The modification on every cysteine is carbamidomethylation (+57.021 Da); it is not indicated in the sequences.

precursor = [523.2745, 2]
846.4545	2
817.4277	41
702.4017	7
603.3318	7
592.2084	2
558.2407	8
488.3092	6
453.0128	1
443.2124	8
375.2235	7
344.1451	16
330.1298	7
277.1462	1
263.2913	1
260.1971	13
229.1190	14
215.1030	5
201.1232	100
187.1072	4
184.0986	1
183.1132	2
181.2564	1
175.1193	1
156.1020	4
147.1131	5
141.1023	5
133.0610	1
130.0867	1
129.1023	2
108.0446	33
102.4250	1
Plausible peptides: {"DIDVDIDIK": 0.99}
PTMs: none
Chemical formula: C45H76N10O18
Share of listed intensity explained: 81%
Backbone bonds with an ion: 7 of 8
Neutral mass: 1044.534 Da
Order not fixed by the main ion series: D1-I2
Ion assignments: y1 at 147.1131, y2 at 260.1971, y3 at 375.2235, y4 at 488.3092, y5 at 603.3318, y6 at 702.4017, y7 at 817.4277, b2 at 229.1190, b3 at 344.1451, b4 at 443.2124, b5 at 558.2407, y1-H2O at 129.1023, y1-NH3 at 130.0867, a2 at 201.1232, DV-CO internal at 187.1072, DV internal at 215.1030, DVD internal at 330.1298

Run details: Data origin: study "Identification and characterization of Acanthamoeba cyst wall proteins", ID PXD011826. The specimen is from Acanthamoeba castellanii str. Neff. Cysts bead-beaten, cyst walls purified on Percoll gradient and membrane filtration, reduced, alkylated, trypsin or chymotrypsin digestion; C18 nanoUPLC, 2-40% ACN gradient 40 or 90 min, Q Exactive or Q Exactive HF, data-dependent. Sample details: strain: Neff; material: purified mature cyst walls. Digestion was done with trypsin.